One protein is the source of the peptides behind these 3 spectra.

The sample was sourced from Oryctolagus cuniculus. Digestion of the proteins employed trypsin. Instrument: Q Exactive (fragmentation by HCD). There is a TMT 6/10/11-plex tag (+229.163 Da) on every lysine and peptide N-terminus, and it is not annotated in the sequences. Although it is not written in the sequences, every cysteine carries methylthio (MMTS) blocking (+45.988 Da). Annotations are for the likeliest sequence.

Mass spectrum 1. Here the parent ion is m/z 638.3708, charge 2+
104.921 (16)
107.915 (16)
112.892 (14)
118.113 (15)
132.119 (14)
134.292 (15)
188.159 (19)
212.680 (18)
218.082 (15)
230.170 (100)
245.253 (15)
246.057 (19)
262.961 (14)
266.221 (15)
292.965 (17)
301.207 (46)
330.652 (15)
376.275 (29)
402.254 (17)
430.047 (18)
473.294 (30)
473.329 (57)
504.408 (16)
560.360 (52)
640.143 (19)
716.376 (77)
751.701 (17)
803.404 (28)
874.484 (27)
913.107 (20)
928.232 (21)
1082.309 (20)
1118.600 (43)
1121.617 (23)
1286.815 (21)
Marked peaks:
* 376.275 = y1 +K
* 473.329 = y2 +P
* 560.360 = y3 +S
* 874.484 = y6 +AQD
* 301.207 = b1 +A
* 402.254 = b2 +T
* 473.294 = b3 +A
* 716.376 = b5 +QD
* 803.404 = b6 +S
* 230.170 = intact tag
Leading candidate: ATAQDSPK - almost certain, 99%

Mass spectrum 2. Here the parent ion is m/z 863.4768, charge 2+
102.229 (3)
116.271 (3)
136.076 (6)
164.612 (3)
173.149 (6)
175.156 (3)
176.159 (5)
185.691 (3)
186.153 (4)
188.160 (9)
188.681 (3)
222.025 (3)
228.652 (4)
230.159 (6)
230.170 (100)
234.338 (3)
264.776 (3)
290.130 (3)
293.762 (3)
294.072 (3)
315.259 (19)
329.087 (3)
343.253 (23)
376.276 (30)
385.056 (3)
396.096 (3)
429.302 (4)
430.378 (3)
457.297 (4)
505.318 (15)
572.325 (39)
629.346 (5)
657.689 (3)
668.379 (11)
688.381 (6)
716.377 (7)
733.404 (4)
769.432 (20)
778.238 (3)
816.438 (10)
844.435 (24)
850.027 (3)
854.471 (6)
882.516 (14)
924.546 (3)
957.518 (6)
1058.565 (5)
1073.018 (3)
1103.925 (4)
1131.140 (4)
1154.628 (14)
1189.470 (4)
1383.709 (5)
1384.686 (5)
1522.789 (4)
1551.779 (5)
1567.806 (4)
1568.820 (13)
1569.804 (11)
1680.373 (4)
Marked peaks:
* 376.276 = y1 +K
* 505.318 = y2 +E
* 668.379 = y3 +Y
* 769.432 = y4 +T
* 882.516 = y5 +I
* 1154.628 = y8 +GSQ
* 1383.709 = y10 +ND
* 343.253 = b1 +L
* 457.297 = b2 +N
* 572.325 = b3 +D
* 629.346 = b4 +G
* 716.377 = b5 +S
* 844.435 = b6 +Q
* 957.518 = b7 +I
* 1058.565 = b8 +T
* 315.259 = a1
* 429.302 = a2
* 688.381 = a5
* 816.438 = a6
* 854.471 = precursor-H2O++
* 136.076 = imm. Y
* 230.170 = intact tag
Leading candidate: LNDGSQITYEK - almost certain, 99%

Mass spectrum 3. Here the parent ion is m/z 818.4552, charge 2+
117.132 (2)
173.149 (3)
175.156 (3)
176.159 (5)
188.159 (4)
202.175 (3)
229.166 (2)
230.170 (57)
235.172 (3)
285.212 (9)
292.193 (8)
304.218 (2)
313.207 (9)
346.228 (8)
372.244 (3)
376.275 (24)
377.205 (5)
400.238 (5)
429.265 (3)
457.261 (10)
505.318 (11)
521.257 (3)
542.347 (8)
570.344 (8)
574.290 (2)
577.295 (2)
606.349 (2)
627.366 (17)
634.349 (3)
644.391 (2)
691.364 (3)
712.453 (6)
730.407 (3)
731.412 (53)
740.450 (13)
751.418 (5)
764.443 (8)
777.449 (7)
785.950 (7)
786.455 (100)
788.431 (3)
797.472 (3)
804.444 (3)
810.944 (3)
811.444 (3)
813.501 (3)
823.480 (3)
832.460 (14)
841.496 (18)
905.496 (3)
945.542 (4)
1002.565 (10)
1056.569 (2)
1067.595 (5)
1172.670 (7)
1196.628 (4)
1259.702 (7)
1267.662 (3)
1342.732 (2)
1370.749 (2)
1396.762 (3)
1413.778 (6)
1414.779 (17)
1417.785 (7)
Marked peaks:
* 376.275 = y1 +K
* 505.318 = y2 +E
* 731.412 = y4 +PE
* 832.460 = y5 +T
* 945.542 = y6 +L
* 1172.670 = y9 +GLG
* 1259.702 = y10 +S
* 377.205 = b1 +M[Oxidation]
* 521.257 = b3 +SG
* 634.349 = b4 +L
* 691.364 = b5 +G
* 804.444 = b6 +L
* 905.496 = b7 +T
* 400.238 = b2-CH4SO
* 457.261 = b3-CH4SO
* 570.344 = b4-CH4SO
* 627.366 = b5-CH4SO
* 740.450 = b6-CH4SO
* 841.496 = b7-CH4SO
* 1067.595 = b9-CH4SO
* 1196.628 = b10-CH4SO
* 606.349 = a4
* 786.455 = precursor-CH4SO++
* 230.170 = intact tag
Leading candidate: M[Oxidation]SGLGLTPEEK - almost certain, 99%

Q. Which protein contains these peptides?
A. Apoptosis-inducing factor 1, mitochondrial (AIFM1, G1SIM3).

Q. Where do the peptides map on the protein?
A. MSGLGLTPEEK (99-109), LNDGSQITYEK (245-255), ATAQDSPK (511-518).

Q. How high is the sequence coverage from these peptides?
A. The peptides cover 30 of the 613 residues, i.e. 5%.